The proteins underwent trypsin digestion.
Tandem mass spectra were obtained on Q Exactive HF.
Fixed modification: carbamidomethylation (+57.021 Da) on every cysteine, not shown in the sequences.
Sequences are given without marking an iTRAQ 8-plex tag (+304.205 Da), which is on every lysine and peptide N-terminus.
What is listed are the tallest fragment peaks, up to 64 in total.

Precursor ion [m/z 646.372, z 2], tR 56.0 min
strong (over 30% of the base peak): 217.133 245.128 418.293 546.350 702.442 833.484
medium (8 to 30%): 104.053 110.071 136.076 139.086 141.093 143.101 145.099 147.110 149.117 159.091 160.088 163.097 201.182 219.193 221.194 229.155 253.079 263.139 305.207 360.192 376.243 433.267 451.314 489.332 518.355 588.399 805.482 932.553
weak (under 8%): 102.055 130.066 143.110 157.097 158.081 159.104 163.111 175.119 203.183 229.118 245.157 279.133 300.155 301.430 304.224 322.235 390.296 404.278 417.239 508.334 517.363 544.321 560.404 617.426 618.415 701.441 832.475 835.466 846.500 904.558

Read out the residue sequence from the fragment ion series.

The precursor at m/z 646.372, charge 2+, has a neutral mass of 1290.729 Da.

b ions read from the N-terminal end; the starting point is a proton (1.007):
b1 418.293: +417.286 = L/I with the terminal +304.21
b2 489.332: +71.039 = A
b3 588.399: +99.067 = V
b4 702.442: +114.043 = N
b5 833.484: +131.042 = M
b6 932.553: +99.069 = V
The gap from the last b ion to the whole peptide (MH+, less water) is 341.17, which corresponds to a stretch of undetermined residues

Putting the steps together: LAVNMV{341.17}. This is not a full sequence. Any L could be I.

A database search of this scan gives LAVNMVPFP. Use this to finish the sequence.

PFP accounts for the 341.17 gap (calc. 341.174).
The peptide's calculated mass is 1290.731 Da.

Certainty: 0.99
Peaks accounted for: imm(M) at 104.053 | y2-H2O at 245.128 | y2 at 263.139 | y3 at 360.192 | a1 at 390.296 | b1 at 418.293 | b2 at 489.332 | a3 at 560.404 | b3 at 588.399 | b4 at 702.442 | b5 at 833.484 | a6 at 904.558 | b6 at 932.553